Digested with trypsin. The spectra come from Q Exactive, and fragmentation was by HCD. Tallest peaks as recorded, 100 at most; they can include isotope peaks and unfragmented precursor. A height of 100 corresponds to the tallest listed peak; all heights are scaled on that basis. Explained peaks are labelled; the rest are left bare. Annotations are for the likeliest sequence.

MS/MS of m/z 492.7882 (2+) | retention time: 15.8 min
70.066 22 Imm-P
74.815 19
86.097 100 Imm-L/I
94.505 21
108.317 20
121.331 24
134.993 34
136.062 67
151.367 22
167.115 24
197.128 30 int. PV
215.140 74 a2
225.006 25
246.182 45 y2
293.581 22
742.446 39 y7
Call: ELPVGKDVK - 35%